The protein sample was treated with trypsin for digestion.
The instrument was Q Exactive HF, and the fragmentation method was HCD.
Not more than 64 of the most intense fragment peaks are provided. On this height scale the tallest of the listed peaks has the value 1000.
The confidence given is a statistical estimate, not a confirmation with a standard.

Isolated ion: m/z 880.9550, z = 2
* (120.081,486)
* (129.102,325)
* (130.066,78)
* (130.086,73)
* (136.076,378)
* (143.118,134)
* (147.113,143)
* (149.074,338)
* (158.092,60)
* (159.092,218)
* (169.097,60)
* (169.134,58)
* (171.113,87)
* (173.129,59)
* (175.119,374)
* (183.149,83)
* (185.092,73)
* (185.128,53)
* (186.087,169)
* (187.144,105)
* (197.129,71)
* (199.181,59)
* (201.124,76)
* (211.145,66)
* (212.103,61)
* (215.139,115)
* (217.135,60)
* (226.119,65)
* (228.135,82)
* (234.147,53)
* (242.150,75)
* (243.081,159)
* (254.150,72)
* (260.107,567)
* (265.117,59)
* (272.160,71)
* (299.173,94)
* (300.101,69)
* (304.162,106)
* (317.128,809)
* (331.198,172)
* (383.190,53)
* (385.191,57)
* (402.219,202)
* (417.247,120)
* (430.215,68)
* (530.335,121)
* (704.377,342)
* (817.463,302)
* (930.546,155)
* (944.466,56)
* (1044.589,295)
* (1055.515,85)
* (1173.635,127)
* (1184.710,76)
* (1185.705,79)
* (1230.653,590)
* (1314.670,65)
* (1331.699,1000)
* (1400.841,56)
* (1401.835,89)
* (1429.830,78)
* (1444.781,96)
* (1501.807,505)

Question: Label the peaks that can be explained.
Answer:
y1	175.119
y2	304.162
y3	417.247
y4	530.335
y5	704.377
y6	817.463
y7	930.546
y8	1044.589
y9	1173.635
y10	1230.653
y11	1331.699
y12	1444.781
y13	1501.807
b2	260.107
b3	317.128
b4	430.215
y1-17	158.092
y11-17	1314.670
b2-17	243.081
b3-17	300.101
a4	402.219
int. GI-28	143.118
int. GI	171.113
int. QG	186.087
int. IT-28	187.144
int. IT-18	197.129
int. IT	215.139
int. NL	228.135
int. GIT-18	254.150
int. GIT	272.160
int. QGI	299.173

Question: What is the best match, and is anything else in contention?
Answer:
  MQGITGENLLC[+71.0371]LLER (confidence 0.90)

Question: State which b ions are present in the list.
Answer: b2, b3 and b4.